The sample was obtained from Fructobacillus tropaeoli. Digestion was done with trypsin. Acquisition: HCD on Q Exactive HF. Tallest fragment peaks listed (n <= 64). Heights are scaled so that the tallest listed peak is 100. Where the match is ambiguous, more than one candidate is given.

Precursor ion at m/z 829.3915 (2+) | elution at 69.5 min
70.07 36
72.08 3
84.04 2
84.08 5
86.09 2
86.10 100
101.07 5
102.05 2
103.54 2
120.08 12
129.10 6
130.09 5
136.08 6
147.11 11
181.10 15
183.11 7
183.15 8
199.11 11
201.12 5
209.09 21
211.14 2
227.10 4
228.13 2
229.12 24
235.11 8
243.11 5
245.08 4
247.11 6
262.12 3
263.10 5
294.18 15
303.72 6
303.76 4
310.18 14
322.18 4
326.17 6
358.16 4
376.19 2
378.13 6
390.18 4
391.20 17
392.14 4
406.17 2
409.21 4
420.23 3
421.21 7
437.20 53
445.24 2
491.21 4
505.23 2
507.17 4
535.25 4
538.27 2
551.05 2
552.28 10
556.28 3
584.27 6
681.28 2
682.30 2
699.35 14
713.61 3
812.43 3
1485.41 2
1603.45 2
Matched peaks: y1 +K at 147.11, y2 +Y at 310.18, y4 +NQ at 552.28, y5 +F at 699.35, y6 +I at 812.43, b2 +EP at 227.10, y1-H2O at 129.10, y1-NH3 at 130.09, y3-NH3 at 421.21, y4-NH3 at 535.25, b2-H2O at 209.09, b3-H2O at 322.18, b4-H2O at 437.20, b5-H2O at 584.27, a1 at 102.05, a2 at 199.11, internal PL-CO at 183.15, internal LD-CO at 201.12, internal PL at 211.14, internal LD at 229.12, internal DF-CO at 235.11, internal NQ at 243.11, internal DE at 245.08, internal FN at 262.12, internal DF at 263.10, internal PLD at 326.17, internal DEI at 358.16, internal LDF at 376.19, internal DFD at 378.13, internal FNQ at 390.18, internal FDE at 392.14, internal NQY at 406.17, internal LDFD at 491.21, internal FDEI at 505.23, internal DFDE at 507.17, P immonium at 70.07, E-H2O immonium at 84.04, K-NH3 immonium at 84.08, L/I immonium at 86.10, Q immonium at 101.07, F immonium at 120.08, Y immonium at 136.08
Peptide candidates: {"EPLDFDEIFNQYK": "99%"}
Calculated mass: 1656.7672 Da
Precursor error: +0.8 ppm
Explained intensity: 81%
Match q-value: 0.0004
Protein: Adenylosuccinate synthetase (purA, A0ABN9YI06)
Stretches of unproven order: E1-P2, L3-E7, N10-Q11